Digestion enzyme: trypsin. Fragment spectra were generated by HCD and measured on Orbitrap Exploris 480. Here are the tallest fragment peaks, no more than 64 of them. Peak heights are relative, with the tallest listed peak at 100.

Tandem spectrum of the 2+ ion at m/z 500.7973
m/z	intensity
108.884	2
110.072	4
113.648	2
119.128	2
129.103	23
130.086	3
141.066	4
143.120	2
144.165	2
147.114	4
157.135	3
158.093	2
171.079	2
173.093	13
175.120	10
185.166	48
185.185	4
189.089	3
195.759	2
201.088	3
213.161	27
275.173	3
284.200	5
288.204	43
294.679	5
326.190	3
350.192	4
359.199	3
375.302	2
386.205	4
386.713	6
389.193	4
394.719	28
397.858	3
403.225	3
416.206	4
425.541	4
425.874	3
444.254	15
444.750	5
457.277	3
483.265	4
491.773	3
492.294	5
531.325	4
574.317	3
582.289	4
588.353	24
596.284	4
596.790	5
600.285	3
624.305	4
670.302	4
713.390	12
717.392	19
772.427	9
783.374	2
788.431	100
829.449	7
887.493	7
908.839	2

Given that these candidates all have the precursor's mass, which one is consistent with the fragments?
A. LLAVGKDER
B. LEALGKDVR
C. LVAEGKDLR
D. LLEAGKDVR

Option C.

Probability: 99%
What each peak is:
y1-NH3 158.093
internal AE-CO 173.093
y1 175.120
a2 185.166
internal AE 201.088
b2 213.161
b3 284.200
y2 288.204
y5(2+) 294.679
y6-H2O(2+) 350.192
y6(2+) 359.199
y3-NH3 386.205
y7(2+) 394.719
y3 403.225
y8(2+) 444.254
y4 531.325
y5 588.353
b7 713.390
y6 717.392
y7 788.431
y8 887.493